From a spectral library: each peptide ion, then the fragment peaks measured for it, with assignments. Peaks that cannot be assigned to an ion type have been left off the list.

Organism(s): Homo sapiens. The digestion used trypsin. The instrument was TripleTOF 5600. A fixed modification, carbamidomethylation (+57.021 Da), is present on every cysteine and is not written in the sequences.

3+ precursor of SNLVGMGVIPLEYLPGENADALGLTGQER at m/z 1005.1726
86.098 17 immonium L/I
175.116 17 y1
202.083 34 b2
284.124 31 internal-PGE
315.168 31 b3
340.186 34 internal-PLE
397.203 11 b4-NH3
398.164 18 internal-PGEN
453.248 11 b5-H2O
489.239 28 y4
503.248 31 internal-PLEY
590.280 31 y5
616.331 15 internal-PLEYL
642.293 17 b7-NH3
740.363 17 b8-H2O
741.365 28 b8-NH3
760.389 100 y7
764.386 44 y15^2+
853.469 14 b9-H2O
854.449 12 b9-NH3
871.469 32 b9
873.490 23 y8
944.512 69 y9
1059.561 20 y10
1244.600 14 y12
1373.682 18 y13
1430.692 31 y14
Confidence: 99%

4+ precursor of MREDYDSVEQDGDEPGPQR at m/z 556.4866
102.056 8 immonium E
136.075 9 immonium Y
277.659 29 y5^2+
373.135 12 internal-EQD
400.227 11 y3
440.169 5 b7-H2O^2+
449.177 7 b7^2+
457.251 30 y4
532.218 19 b4
537.279 10 y5-NH3
554.306 100 y5
665.334 7 y6-H2O
683.347 9 y6
695.279 10 b5
810.307 11 b6
855.384 11 y8
879.340 18 b7-H2O
897.338 28 b7
968.412 17 y17^2+
970.419 12 y9
978.408 9 b8-H2O
996.401 16 b8
1125.447 11 b9
1253.486 6 b10
Confidence: 99%

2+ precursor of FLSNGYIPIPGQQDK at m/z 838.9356
86.096 4 immonium L/I
120.079 5 immonium F
202.084 2 internal-SN
233.163 11 a2
261.158 7 b2
283.141 8 internal-PGQ
335.135 4 internal-NGY
372.189 3 y3-H2O
373.176 3 y3-NH3
501.237 3 b5-H2O
502.235 4 b5-NH3
519.266 3 b5
575.287 4 y5
654.326 9 y6-H2O
655.300 6 y6-NH3
664.314 3 b6-H2O
665.282 3 b6-NH3
672.336 100 y6
778.393 2 b7-NH3
785.404 3 y7
882.453 36 y8
995.555 11 y9
1158.630 3 y10
1416.733 3 y13
Confidence: 99%